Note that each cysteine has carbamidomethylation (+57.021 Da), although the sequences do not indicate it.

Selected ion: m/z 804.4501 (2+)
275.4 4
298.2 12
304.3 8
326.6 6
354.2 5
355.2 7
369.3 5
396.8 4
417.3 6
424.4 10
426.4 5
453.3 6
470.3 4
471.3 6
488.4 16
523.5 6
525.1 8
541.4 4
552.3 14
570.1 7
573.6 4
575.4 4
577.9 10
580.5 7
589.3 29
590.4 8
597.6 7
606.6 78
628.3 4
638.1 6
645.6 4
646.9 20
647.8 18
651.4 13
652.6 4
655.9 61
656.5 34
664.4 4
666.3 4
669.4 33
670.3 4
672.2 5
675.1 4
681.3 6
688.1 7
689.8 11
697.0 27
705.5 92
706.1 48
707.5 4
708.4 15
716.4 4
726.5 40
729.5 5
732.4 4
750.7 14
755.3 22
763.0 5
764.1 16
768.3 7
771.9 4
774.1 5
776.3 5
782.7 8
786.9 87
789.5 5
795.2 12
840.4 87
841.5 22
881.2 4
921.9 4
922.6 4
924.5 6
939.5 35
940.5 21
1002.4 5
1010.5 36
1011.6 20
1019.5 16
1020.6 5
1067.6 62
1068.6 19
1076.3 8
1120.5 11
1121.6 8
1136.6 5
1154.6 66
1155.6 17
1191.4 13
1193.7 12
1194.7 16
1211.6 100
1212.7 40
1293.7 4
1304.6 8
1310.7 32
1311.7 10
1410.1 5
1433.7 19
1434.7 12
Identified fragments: y2 = 304.3 | y3 = 417.3 | y4 = 488.4 | y5 = 589.3 | y6 = 726.5 | y7 = 840.4 | y8 = 939.5 | y9 = 1010.5 | y10 = 1067.6 | y11 = 1154.6 | y11(2+) = 577.9 | y12 = 1211.6 | y12(2+) = 606.6 | y13 = 1310.7 | y13(2+) = 655.9 | y14(2+) = 705.5 | b3 = 298.2 | b6 = 541.4 | b8 = 669.4 | b9 = 768.3 | b11 = 1019.5 | b12 = 1120.5 | b14 = 1304.6 | b15 = 1433.7 | y4-17 = 471.3 | y6-18 = 708.4 | y11-18 = 1136.6 | y12-18 = 1193.7 | y12-17 = 1194.7 | y13-17 = 1293.7 | y13-18(2+) = 646.9 | b7-18 = 580.5 | b8-18 = 651.4 | b11-17 = 1002.4 | a4 = 369.3 | a5 = 426.4 | prec-18(2+) = 795.2 | y5+i = 590.4 | b8+i = 670.3 | y7+i = 841.5 | y8+i = 940.5 | y9+i = 1011.6 | b11+i = 1020.6 | y10+i = 1068.6 | b12+i = 1121.6 | y11+i = 1155.6 | y12+i = 1212.7 | y13+i = 1311.7 | b15+i = 1434.7
Top hit: VVVVGSGAVNHTALER
Estimated confidence: 99%
Modified residues: none | Formula: C69H118N22O22 | Calculated monoisotopic mass: 1606.8791 Da | Error: +4.1 ppm | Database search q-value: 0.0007 | Source protein: Mitochondrial processing peptidase, beta subunit, putative (Tb05.28F8.230, Q57W51) | Residues: 218-233 | Species: Trypanosoma brucei

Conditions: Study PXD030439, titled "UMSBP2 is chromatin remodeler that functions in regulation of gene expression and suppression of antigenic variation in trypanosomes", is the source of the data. Organism: Trypanosoma brucei. Conditions of this sample: material: cell lysate; treatment: affinity pull-down with TbUMSBP2 bait; extract: high-salt eluate, SDS-PAGE gel band, tryptic digest. The proteins had been digested by trypsin. MS instrument: LTQ Orbitrap | fragmentation: CID. Low-resolution MS/MS; allow 0.5 m/z on fragment masses.